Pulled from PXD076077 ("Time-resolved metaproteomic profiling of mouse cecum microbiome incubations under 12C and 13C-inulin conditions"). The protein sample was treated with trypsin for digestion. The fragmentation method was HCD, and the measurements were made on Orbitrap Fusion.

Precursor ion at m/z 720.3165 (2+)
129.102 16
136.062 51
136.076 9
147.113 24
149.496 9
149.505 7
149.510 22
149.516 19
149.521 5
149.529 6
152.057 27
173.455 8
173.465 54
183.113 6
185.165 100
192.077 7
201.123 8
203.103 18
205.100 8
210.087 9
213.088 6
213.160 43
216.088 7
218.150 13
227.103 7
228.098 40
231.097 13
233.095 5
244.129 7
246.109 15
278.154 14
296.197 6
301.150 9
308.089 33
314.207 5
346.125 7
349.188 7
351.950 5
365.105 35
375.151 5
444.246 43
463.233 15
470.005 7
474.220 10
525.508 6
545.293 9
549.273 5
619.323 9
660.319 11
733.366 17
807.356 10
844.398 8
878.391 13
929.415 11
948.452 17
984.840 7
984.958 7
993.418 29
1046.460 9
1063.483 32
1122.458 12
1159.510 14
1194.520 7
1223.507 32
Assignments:
228.098  b3-H2O
1063.483  y10
147.113  y1
733.366  y7
948.452  y9
129.102  y1-H2O
463.233  y4
246.109  b3
278.154  y2
619.323  y6
1046.460  y10-NH3
844.398  y8-NH3
1194.520  y11
349.188  y3
Interpretation: GSTMDSQNGVNAMK [0.99]
PTMs: none; Chemical formula: C55H94N18O23S2; Calculated mass: 1438.6181 Da; Error: +0.3 ppm; Matched intensity: 22%; Bond coverage: 9 of 13